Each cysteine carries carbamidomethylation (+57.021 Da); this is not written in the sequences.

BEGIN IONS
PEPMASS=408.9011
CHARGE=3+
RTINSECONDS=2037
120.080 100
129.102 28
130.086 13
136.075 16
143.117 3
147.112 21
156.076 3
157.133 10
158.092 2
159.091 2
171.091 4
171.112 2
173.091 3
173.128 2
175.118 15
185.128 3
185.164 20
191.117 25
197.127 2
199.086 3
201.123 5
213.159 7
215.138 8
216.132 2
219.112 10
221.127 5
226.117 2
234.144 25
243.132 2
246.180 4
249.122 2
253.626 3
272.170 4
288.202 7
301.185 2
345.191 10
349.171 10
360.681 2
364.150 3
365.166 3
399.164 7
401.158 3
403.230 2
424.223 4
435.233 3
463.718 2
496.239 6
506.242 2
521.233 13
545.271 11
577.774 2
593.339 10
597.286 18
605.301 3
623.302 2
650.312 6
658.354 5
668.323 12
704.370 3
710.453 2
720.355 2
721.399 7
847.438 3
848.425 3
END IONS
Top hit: LENSAHLTIVK (prob. 50%)
Measured neutral mass: 1223.681 Da
Ion assignments: [(129.102, "y(1)-H2O+"), (130.086, "y(1)-NH3+"), (147.112, "y(1)+"), (215.138, "a(2)+"), (243.132, "b(2)+"), (246.180, "y(2)+"), (403.230, "parent-NH3+++"), (710.453, "y(6)+"), (848.425, "b(8)-H2O+")]

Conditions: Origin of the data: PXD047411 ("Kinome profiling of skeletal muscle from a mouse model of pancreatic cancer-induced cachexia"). Source organism: Mus musculus. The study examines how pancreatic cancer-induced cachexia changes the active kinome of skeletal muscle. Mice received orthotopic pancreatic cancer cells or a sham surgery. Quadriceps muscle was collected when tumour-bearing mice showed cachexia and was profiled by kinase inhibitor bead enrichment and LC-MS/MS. Experimental condition: strain: C57BL/6J; material: quadriceps muscle; extract: multiplexed kinase inhibitor bead enrichment. enzyme=trypsin. Spectra were recorded on Q Exactive HF using HCD fragmentation.